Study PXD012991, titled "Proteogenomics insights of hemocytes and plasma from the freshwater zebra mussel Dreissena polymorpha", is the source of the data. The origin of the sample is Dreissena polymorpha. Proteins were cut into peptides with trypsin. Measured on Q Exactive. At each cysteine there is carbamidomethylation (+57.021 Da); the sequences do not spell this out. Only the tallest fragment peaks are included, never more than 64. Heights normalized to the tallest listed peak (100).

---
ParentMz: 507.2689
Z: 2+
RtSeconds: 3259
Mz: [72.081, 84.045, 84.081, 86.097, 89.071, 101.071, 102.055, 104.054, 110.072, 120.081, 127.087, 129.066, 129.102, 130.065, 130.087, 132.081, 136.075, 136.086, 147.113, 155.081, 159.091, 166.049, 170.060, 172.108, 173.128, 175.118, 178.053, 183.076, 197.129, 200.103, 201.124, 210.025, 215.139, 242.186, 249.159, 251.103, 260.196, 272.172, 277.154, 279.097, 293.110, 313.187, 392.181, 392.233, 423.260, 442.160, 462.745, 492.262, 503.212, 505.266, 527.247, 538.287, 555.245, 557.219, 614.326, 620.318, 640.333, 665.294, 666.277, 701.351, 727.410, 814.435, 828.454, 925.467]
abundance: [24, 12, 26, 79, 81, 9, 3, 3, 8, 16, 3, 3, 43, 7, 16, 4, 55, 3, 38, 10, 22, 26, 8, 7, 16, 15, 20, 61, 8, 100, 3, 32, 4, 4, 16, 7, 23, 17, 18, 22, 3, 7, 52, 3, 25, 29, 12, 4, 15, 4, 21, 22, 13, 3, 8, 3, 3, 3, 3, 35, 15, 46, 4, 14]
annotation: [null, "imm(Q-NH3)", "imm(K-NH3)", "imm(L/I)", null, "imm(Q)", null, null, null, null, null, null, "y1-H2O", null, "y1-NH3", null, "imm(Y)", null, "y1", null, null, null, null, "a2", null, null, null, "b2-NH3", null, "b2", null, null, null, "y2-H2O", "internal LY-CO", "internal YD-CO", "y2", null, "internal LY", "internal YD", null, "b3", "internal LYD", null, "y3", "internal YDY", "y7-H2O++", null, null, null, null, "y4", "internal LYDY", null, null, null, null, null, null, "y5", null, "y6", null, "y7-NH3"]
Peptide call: AQLYDYIK
Reliability: firm, 99%
Modified residues: none | Error: +0.3 ppm | Cleavages seen: 6 of 7 | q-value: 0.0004 | Measured neutral mass: 1012.523 Da